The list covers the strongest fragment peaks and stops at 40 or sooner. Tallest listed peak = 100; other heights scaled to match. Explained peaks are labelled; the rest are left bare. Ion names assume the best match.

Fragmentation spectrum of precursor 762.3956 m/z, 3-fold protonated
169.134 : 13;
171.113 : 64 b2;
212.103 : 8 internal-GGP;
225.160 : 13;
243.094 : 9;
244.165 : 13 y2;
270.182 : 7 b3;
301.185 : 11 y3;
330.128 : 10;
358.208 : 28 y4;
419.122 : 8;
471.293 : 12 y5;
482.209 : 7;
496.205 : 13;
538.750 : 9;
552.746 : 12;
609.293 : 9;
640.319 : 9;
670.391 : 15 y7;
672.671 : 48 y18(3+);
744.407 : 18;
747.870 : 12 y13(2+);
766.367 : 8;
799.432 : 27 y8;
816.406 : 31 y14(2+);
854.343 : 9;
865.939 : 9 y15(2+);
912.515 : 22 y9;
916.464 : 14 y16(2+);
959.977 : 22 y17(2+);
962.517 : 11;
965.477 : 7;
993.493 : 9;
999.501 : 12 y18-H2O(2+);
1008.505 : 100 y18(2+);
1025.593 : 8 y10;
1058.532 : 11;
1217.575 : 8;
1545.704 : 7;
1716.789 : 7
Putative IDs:
1) VAVPSTVHC[Carbamidomethyl]DH[Carbamidomethyl]LIEAQIGGPK | 0.70
2) VAVPSTVHC[Carbamidomethyl]D[Carbamidomethyl]HLIEAQIGGPK | 0.05
Positional isomers that this scan does not fully resolve.
Measured neutral mass: 2284.165 Da

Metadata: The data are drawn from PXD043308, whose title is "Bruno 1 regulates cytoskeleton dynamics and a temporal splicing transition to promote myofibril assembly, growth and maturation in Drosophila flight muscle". The sample under study is from Drosophila melanogaster. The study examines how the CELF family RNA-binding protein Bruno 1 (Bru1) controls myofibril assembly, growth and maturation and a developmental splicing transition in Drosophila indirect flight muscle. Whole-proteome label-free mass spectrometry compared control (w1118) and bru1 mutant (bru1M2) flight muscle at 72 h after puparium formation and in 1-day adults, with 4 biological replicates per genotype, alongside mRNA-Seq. Conditions of this sample: material: flight muscle. The peptides come from proteins digested with trypsin. Acquisition: HCD on Q Exactive HF.